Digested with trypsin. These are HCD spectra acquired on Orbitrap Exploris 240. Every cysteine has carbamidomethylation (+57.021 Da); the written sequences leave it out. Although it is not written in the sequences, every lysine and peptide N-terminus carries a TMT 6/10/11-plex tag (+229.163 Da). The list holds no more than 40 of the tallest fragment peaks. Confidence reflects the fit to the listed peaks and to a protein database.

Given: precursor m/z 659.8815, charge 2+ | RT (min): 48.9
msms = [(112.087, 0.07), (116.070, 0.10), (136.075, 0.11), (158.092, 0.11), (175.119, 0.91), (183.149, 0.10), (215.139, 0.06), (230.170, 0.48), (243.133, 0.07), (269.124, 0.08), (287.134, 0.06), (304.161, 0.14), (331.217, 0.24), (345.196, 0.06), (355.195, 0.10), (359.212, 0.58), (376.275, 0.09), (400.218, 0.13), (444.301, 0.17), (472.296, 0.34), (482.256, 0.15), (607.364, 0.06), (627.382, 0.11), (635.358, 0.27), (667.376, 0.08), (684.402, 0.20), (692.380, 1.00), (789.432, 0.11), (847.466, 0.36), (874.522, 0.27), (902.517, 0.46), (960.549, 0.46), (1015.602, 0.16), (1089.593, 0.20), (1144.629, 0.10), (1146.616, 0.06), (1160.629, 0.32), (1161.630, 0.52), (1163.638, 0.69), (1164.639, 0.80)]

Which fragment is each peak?
- y1 +R, 175.119
- y2 +E, 304.161
- y5 +PIL, 627.382
- y6 +G, 684.402
- y7 +Y, 847.466
- y8 +I, 960.549
- b1 +E, 359.212
- b2 +I, 472.296
- b3 +Y, 635.358
- b4 +G, 692.380
- b5 +P, 789.432
- b6 +I, 902.517
- b7 +L, 1015.602
- y1-17, 158.092
- y2-17, 287.134
- y3-17, 400.218
- y6-17, 667.376
- a1, 331.217
- a2, 444.301
- a3, 607.364
- a6, 874.522
- internal-LE-28, 215.139
- internal-LE, 243.133
- immonium R-17, 112.087
- immonium Y, 136.075
- intact tag, 230.170

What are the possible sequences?
EIYGPILER (prob. 0.99)

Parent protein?
Alpha-aminoadipic semialdehyde synthase, mitochondrial (Aass, Q99K67), residues 902 to 910.

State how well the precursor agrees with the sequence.
We calculate m/z 659.8820, so the error is -0.8 ppm.

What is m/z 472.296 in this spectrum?
m/z 472.296 is labelled b2, which refers to the first 2 residues (EI), charge 1+.